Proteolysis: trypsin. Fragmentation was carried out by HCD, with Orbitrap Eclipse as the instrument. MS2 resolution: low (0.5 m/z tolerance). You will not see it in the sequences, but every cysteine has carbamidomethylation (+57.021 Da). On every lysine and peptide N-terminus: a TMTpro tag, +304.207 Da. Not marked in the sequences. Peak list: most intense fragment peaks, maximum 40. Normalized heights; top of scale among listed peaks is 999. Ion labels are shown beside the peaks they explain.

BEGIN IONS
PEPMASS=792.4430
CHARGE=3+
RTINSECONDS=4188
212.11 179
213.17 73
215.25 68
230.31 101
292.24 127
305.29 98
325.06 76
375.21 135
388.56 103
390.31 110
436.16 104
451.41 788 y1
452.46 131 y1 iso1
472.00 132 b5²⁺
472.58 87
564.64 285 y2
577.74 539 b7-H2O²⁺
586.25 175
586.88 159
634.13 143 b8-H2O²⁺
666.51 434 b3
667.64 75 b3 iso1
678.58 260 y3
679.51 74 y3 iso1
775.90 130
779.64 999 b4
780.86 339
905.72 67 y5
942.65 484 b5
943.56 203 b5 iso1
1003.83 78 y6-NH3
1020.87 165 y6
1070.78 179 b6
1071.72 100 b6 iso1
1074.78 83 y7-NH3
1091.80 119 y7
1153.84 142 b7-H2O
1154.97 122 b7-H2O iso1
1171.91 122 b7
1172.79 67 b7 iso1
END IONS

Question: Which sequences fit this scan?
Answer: MTELYQTLADLNNIK (99%)